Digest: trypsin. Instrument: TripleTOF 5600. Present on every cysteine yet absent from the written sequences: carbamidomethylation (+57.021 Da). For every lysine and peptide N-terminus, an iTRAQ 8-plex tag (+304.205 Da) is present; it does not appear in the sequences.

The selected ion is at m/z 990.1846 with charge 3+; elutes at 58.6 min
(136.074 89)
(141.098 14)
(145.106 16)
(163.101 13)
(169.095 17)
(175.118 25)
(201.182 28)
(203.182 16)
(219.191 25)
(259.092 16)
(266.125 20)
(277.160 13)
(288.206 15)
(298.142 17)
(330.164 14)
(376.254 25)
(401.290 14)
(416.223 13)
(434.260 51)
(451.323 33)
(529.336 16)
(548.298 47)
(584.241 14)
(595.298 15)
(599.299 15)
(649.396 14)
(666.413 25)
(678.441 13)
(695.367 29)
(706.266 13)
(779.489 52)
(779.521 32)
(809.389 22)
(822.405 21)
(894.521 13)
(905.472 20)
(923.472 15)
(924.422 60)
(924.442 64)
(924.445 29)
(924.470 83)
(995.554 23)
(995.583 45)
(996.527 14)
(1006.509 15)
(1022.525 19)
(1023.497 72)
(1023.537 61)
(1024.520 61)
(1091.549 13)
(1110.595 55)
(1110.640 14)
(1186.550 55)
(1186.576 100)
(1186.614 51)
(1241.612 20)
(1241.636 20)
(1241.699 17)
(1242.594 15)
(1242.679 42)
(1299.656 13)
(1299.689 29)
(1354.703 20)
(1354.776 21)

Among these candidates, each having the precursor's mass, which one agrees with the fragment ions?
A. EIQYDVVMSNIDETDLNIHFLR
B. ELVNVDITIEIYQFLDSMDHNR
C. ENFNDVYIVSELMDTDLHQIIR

ENFNDVYIVSELMDTDLHQIIR, listed as C. Ion types: b and y; matched: 3 for A, 2 for B and 18 for C.

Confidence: 0.99
Labelled peaks: 136.07 imm. Y; 175.12 y1; 288.21 y2; 330.16 int. SEL; 401.29 y3; 434.26 b1; 529.34 y4; 548.30 b2; 666.41 y5; 695.37 b3; 779.49 y6; 894.52 y7; 924.44 b5; 995.55 y8; 1023.50 b6; 1110.60 y9; 1186.58 b7; 1241.64 y10; 1299.66 b8; 1354.70 y11